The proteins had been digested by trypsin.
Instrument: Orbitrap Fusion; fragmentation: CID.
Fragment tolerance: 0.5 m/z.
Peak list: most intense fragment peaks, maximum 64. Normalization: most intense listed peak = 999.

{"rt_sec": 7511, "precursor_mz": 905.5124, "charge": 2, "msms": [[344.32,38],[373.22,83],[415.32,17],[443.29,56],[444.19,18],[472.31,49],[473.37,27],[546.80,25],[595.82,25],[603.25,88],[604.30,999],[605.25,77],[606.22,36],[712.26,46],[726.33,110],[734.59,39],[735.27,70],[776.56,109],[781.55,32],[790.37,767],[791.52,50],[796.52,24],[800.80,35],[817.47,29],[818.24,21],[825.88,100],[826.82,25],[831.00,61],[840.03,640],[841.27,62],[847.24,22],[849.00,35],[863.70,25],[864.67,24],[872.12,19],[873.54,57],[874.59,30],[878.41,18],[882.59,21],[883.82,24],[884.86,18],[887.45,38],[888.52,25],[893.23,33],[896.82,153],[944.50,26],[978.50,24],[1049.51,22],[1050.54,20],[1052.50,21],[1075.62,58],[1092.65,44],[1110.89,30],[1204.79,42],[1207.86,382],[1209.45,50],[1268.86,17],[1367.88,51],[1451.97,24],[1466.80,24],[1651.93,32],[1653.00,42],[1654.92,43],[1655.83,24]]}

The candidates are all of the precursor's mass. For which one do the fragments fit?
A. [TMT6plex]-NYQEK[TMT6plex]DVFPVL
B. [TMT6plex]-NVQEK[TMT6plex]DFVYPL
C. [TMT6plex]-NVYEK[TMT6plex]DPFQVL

C - [TMT6plex]-NVYEK[TMT6plex]DPFQVL. Series b and y, matched ions: 4 for A, 7 for B and 17 for C.

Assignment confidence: very high, 99%
Fragment assignments: b6^2+ at 604.30; b9^2+ at 790.37; b10^2+ at 840.03; b6 at 1207.86; precursor-H2O^2+ at 896.82; b8^2+ at 726.33; y5 at 603.25; b4 at 735.27; b2 at 443.29; y9 at 1367.88; b5 at 1092.65; y8 at 1204.79; b1 at 344.32; b8 at 1451.97; y10 at 1466.80; b2 iso1 at 444.19; a2 at 415.32